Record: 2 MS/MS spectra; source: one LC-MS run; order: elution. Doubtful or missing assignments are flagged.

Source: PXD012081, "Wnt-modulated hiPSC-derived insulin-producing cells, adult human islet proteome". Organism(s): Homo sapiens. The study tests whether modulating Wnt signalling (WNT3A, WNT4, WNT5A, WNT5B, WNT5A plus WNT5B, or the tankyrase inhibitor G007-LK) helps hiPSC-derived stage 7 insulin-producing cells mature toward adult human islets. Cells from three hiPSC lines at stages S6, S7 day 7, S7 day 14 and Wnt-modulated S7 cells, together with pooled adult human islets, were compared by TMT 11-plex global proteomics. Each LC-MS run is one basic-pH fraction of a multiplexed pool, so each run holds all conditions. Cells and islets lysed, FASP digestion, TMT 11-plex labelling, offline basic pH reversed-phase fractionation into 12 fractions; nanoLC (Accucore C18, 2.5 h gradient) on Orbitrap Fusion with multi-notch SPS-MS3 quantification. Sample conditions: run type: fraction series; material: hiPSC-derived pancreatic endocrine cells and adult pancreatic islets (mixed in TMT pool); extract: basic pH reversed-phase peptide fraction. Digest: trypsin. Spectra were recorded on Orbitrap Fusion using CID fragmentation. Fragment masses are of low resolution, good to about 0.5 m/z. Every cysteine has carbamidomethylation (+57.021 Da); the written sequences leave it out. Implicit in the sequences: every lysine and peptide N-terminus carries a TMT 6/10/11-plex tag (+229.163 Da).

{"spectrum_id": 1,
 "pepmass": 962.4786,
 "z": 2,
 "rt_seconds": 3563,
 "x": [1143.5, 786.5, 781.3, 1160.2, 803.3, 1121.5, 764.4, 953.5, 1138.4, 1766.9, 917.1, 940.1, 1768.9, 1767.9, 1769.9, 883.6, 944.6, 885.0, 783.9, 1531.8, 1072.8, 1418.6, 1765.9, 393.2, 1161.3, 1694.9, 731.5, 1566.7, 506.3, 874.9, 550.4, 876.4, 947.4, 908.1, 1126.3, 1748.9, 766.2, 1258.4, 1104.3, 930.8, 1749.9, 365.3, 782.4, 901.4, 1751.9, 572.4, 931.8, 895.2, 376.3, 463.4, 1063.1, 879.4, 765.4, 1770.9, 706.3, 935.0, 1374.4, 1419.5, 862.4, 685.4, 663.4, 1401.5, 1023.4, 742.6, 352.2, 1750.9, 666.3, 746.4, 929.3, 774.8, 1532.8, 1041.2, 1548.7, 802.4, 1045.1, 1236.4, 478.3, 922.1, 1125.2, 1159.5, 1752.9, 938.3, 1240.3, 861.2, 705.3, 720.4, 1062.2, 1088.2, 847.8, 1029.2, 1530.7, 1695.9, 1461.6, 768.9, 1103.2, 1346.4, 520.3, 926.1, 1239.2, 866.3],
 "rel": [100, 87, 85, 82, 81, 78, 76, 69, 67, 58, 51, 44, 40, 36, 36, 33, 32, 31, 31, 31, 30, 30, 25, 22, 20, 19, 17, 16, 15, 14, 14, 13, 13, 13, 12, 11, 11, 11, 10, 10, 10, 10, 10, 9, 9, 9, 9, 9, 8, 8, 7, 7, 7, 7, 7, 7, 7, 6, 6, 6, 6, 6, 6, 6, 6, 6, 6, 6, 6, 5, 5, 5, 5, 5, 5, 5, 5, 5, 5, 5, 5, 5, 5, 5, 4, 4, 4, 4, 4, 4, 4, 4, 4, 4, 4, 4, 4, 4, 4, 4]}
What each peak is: no ion series assigned
Peptide: unknown

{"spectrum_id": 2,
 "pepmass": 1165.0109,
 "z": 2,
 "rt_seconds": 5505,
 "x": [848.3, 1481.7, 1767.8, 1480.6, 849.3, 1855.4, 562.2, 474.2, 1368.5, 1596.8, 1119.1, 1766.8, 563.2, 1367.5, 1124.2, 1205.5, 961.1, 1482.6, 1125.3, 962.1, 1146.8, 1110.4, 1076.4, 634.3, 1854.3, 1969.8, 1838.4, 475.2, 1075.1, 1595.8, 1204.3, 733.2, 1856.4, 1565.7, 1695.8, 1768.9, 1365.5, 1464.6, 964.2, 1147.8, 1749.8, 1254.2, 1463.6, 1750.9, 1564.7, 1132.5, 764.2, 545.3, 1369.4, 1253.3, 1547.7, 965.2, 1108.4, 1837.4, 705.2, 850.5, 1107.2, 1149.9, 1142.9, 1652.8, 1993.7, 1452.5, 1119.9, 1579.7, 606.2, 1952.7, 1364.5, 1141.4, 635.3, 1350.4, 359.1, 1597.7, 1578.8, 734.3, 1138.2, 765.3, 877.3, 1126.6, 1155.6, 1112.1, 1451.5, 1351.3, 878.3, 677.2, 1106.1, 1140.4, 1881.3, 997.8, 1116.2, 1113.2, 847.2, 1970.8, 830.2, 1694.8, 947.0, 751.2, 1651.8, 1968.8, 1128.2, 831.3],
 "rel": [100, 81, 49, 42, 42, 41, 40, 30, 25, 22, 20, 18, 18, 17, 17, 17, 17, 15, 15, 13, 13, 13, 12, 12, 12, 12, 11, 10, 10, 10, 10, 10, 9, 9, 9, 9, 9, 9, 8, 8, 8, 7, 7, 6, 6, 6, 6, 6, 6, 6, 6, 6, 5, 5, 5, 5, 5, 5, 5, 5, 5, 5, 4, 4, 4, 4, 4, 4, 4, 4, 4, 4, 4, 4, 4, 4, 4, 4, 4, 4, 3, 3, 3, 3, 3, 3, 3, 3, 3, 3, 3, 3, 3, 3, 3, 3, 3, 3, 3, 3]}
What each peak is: b1 359.1; b2 474.2; b2 isotope 475.2; y4-NH3 545.3; y4 562.2; y4 isotope 563.2; a3 606.2; b3 634.3; b3 isotope 635.3; y5 677.2; a4 705.2; b4 733.2; b4 isotope 734.3; y6 764.2; y6 isotope 765.3; b5-H2O 830.2; b5 848.3; b5 isotope 849.3; y7 877.3; b6 961.1; b7 1075.1; y9 1124.2; y9 isotope 1125.3; parent-H2O^2+ 1155.6; b8 1204.3; y11-NH3 1350.4; y11-NH3 isotope 1351.3; b9 1364.5; y11 1367.5; b10 1451.5; y12-NH3 1463.6; y12 1480.6; b11-NH3 1547.7; b11 1564.7; y13 1595.8; b12 1651.8; y14 1694.8; b13-NH3 1749.8; b13-NH3 isotope 1750.9; b13 1766.8; y16-NH3 1952.7; y16 1969.8; y16 isotope 1970.8; b15 1993.7
Peptide: EDCVDINECSLSDNLCR isolated at M+1
Certainty: tentative
Other possibilities: EDCVDIN[+0.9840]ECSLSDNLCR, tentative